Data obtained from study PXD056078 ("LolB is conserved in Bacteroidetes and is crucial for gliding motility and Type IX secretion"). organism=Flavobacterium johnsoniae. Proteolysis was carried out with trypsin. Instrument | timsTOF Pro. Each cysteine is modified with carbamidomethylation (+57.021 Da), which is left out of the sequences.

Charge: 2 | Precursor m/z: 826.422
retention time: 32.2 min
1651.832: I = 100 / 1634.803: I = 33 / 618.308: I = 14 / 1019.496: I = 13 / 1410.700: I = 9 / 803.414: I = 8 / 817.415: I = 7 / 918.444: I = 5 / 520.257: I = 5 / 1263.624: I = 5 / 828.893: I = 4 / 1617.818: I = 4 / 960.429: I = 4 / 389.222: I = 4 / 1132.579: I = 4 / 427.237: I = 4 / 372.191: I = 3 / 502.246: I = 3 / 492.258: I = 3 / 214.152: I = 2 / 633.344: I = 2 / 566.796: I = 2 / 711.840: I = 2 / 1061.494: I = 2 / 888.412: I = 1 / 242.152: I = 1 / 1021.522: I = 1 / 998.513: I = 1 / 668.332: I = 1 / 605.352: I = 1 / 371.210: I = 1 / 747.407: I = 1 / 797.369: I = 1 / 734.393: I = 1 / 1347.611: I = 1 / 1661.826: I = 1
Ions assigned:
- 618.308: y5
- 803.414: y7 +GK
- 918.444: y8 +D
- 1019.496: y9 +T
- 1132.579: y10 +I
- 566.796: y10++
- 1263.624: y11 +M
- 1410.700: y12 +F
- 242.152: b2 +QI
- 389.222: b3 +F
- 520.257: b4 +M
- 633.344: b5 +I
- 734.393: b6 +T
- 371.210: b3-H2O
- 372.191: b3-NH3
- 502.246: b4-H2O
- 888.412: b8-H2O
- 214.152: a2
- 605.352: a5
- 817.415: prec-H2O++
- 1651.832: prec
Rank 1: QIFMITDGKPSCVR - very high
Modified residues: only the fixed ones | Calculated mass: 1650.8222 Da | Share of listed intensity explained: 75% | Backbone bonds with an ion: 7 of 13 | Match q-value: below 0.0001 | Measured neutral mass: 1650.829 Da